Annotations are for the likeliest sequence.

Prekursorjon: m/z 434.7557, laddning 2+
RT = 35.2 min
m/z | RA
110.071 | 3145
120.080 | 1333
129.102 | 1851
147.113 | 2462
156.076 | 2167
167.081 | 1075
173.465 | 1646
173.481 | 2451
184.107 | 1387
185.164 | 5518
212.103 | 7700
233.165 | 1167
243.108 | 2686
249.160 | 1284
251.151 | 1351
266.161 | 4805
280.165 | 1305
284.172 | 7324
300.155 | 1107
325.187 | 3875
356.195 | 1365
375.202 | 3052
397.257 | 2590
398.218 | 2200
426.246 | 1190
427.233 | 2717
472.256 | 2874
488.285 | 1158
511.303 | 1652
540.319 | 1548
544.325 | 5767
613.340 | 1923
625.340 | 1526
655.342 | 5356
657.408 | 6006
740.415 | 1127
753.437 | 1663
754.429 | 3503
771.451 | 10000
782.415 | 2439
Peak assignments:
* 771.45 = y6+
* 212.10 = b2+
* 284.17 = y2+
* 657.41 = y5+
* 544.33 = y4+
* 266.16 = y2-H2O+
* 325.19 = b3+
* 754.43 = y6-NH3+
* 110.07 = H immonium
* 375.20 = internal NIF
* 472.26 = b4+
* 397.26 = y3+
* 147.11 = y1+
* 398.22 = internal FIH
* 129.10 = y1-H2O+
* 511.30 = internal IFIH
* 184.11 = a2+
* 251.15 = internal IH
* 120.08 = F immonium
* 426.25 = precursor-NH3++
* 488.29 = internal NIFI
Best candidate: PNIFIHK
Estimated confidence: high
Modifications: none
Formula: C42H65N11O9
Monoisotopic mass: 867.4967 Da
Error: +0.2 ppm
Intensity explained: 65%
Backbone bonds with an ion: 6 of 6
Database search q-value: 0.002
Source protein: Glutaredoxin Grx1 (grx1, B6K099)
Residues: 70-76
Taxon: Schizosaccharomyces japonicus
Peptide ends: one end was not made by the enzyme

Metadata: The sample under study is from Schizosaccharomyces japonicus. Experimental condition: material: vegetative cells; genotype: Pab2-TurboID fusion; treatment: bait: Pab2-TurboID proximity labeling; extract: streptavidin enrichment of biotinylated proteins. Proteolysis: trypsin. Setup: Orbitrap Fusion, HCD.